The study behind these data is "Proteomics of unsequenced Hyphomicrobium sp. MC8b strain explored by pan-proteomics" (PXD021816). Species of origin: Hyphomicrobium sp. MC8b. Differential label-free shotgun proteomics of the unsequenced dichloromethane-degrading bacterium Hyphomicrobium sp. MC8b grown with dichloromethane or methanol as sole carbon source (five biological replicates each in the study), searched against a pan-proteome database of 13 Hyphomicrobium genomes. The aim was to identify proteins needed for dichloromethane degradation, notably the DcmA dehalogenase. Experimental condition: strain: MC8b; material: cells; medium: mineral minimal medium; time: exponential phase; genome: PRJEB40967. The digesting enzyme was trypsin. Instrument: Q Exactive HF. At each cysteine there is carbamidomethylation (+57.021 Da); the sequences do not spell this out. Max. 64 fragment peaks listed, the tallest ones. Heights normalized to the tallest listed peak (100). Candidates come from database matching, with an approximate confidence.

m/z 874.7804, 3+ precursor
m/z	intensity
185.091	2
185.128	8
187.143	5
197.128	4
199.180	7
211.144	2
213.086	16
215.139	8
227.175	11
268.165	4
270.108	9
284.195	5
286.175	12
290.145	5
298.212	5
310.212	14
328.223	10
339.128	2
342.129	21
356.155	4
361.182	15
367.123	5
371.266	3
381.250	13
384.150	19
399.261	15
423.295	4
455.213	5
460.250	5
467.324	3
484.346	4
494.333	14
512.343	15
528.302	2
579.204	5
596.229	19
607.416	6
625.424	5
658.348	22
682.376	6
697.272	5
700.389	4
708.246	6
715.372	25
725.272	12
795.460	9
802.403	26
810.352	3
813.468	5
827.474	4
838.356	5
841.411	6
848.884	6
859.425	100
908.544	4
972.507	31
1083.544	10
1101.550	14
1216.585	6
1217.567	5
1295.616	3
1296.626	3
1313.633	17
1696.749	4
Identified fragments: 290.15: y2, 361.18: y3, 460.25: y4, 658.35: y6, 715.37: y7, 802.40: y8, 859.43: y9, 972.51: y10, 1101.55: y11, 1216.59: y12, 1313.63: y13, 848.88: y17++, 227.18: b2, 328.22: b3, 512.34: b5, 625.42: b6, 841.41: y9-H2O, 1083.54: y11-H2O, 1295.62: y13-H2O, 310.21: b3-H2O, 423.30: b4-H2O, 494.33: b5-H2O, 607.42: b6-H2O, 908.54: b9-H2O, 199.18: a2, 484.35: a5, 185.09: int. PD-CO, 185.13: int. LA, 187.14: int. LT-CO, 197.13: int. VP, 213.09: int. PD, 215.14: int. LT, 268.17: int. TLA-H2O, 270.11: int. PGD, 286.18: int. TLA, 298.21: int. LAI, 342.13: int. PDE, 384.15: int. PGDN, 399.26: int. LTLA, 455.21: int. PDEI, 596.23: int. PGDNPD, 1296.63: y13-H2O M+1
Best hit: LLTLAISDVPGDNPDEIGSGPTVADR - 99%
PTMs: none
Monoisotopic mass: 2621.3184 Da
Explained intensity: 83%
Bonds covered: 16 of 25
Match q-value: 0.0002
Order not fixed by the main ion series: L4-A5, S7-V9, P10-N13, P21-T22, D25-R26